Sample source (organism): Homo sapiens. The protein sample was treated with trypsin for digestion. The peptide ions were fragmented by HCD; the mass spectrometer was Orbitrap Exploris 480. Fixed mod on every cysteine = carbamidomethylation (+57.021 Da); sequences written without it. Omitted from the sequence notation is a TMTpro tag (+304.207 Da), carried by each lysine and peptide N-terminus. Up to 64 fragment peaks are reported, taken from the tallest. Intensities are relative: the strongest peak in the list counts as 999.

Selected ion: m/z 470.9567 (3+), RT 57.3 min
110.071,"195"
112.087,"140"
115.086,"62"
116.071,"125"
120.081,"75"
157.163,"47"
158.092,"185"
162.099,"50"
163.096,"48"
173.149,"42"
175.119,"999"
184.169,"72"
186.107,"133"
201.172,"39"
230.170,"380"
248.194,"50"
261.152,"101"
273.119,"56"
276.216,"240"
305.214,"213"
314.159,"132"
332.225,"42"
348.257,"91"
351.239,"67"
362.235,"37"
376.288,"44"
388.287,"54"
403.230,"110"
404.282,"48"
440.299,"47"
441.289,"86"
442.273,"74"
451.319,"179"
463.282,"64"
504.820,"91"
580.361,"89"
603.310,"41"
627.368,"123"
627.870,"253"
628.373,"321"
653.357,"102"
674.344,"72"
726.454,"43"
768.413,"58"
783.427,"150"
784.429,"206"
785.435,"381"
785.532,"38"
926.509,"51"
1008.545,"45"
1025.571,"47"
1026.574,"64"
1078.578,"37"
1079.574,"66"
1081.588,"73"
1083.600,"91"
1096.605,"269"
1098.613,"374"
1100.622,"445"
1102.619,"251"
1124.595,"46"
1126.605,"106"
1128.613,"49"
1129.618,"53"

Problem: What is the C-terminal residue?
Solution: Residue: arginine (R).

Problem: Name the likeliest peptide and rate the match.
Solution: KAAELDR, 98%

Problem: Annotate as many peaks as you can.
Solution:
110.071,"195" ?
112.087,"140" immonium R-NH3
115.086,"62" ?
116.071,"125" ?
120.081,"75" ?
157.163,"47" ?
158.092,"185" y1-NH3
162.099,"50" ?
163.096,"48" ?
173.149,"42" ?
175.119,"999" y1
184.169,"72" ?
186.107,"133" ?
201.172,"39" ?
230.170,"380" ?
248.194,"50" ?
261.152,"101" ?
273.119,"56" y2-NH3
276.216,"240" ?
305.214,"213" whole tag
314.159,"132" ?
332.225,"42" ?
348.257,"91" ?
351.239,"67" ?
362.235,"37" ?
376.288,"44" ?
388.287,"54" ?
403.230,"110" y3
404.282,"48" ?
440.299,"47" b3^2
441.289,"86" ?
442.273,"74" ?
451.319,"179" ?
463.282,"64" ?
504.820,"91" b4^2
580.361,"89" ?
603.310,"41" y5
627.368,"123" ?
627.870,"253" ?
628.373,"321" ?
653.357,"102" ?
674.344,"72" y6
726.454,"43" ?
768.413,"58" ?
783.427,"150" ?
784.429,"206" ?
785.435,"381" ?
785.532,"38" ?
926.509,"51" ?
1008.545,"45" ?
1025.571,"47" ?
1026.574,"64" ?
1078.578,"37" ?
1079.574,"66" ?
1081.588,"73" ?
1083.600,"91" ?
1096.605,"269" ?
1098.613,"374" ?
1100.622,"445" ?
1102.619,"251" ?
1124.595,"46" ?
1126.605,"106" ?
1128.613,"49" ?
1129.618,"53" ?

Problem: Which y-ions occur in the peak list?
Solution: y1, y3, y5 and y6.

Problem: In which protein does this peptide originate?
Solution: Secretory carrier-associated membrane protein 1 (SCAMP1, O15126), residues 97 to 103.